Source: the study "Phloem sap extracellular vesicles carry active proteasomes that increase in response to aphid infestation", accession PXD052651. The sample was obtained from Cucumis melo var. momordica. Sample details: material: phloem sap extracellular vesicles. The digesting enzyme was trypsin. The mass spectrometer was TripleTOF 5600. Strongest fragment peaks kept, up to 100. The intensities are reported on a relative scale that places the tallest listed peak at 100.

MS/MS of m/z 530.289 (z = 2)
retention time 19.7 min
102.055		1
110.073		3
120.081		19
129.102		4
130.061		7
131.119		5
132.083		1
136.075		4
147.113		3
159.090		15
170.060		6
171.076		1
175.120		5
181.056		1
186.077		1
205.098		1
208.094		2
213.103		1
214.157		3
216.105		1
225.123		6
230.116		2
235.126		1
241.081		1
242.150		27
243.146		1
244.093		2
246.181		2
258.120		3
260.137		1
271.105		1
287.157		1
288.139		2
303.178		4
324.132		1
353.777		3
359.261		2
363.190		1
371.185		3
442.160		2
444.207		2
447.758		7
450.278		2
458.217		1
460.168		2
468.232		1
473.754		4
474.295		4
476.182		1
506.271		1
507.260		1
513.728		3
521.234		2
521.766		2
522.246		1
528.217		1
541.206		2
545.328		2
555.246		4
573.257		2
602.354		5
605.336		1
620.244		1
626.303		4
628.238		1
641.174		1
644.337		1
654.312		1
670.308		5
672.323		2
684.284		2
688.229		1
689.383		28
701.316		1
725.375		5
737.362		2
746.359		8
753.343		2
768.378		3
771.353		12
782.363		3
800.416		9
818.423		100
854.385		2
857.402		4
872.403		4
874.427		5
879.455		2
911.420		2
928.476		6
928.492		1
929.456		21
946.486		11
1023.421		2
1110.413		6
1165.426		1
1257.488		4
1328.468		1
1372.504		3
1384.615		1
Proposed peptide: IQESGADIVK
Match confidence: 99%
Modifications: none
Formula: C45H78N12O17
Share of listed intensity explained: 52%
Bonds covered: 9 of 9
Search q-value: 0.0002
Order not shown by the fragments: none
Labelled peaks: 102.055 [imm(E)], 129.102 [y1-H2O], 147.113 [y1], 214.157 [a2], 225.123 [b2-NH3], 242.150 [b2], 244.093 [int GAD], 246.181 [y2], 359.261 [y3], 371.185 [b3], 458.217 [b4], 473.754 [y9++], 474.295 [y4], 521.766 [precursor-NH3++], 545.328 [y5], 602.354 [y6], 684.284 [b7-NH3], 689.383 [y7], 701.316 [b7], 800.416 [y8-H2O], 818.423 [y8], 928.476 [y9-H2O], 929.456 [y9-NH3], 946.486 [y9]